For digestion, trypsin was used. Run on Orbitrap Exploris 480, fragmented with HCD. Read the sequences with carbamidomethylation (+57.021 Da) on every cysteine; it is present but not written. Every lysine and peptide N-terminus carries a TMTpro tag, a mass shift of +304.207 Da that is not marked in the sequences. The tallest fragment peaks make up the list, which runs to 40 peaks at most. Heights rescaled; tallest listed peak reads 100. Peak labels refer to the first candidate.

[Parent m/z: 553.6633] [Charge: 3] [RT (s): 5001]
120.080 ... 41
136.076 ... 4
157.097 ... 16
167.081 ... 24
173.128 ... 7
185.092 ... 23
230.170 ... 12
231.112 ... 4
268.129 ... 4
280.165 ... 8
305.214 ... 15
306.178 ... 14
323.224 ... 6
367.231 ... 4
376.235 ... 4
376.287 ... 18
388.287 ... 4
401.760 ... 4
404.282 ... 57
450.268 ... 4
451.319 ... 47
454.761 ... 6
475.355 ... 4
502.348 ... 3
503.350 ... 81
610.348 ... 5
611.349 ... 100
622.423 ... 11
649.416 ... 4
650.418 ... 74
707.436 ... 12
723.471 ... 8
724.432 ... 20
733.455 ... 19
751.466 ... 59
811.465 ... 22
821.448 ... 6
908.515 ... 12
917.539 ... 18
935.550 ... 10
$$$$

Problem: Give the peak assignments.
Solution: y1 +K (451.319); y2 +C (611.349); y2^2+ (306.178); y3 +I (724.432); y4 +S (811.465); y5 +P (908.515); y5^2+ (454.761); b1 +V (404.282); b2 +V (503.350); b3 +F (650.418); b4 +T (751.466); b6 +PS (935.550); b4-H2O (733.455); b6-H2O (917.539); a1 (376.287); a2 (475.355); a3 (622.423); a4 (723.471); int(PS-CO) (157.097); int(PS-H2O) (167.081); int(PS) (185.092); Imm-F (120.080); intact tag (305.214)

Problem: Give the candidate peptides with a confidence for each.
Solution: VVFTPSICK, probability 99%

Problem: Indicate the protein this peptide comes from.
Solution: Latent-transforming growth factor beta-binding protein 1 (LTBP1, Q14766), residues 354 to 362.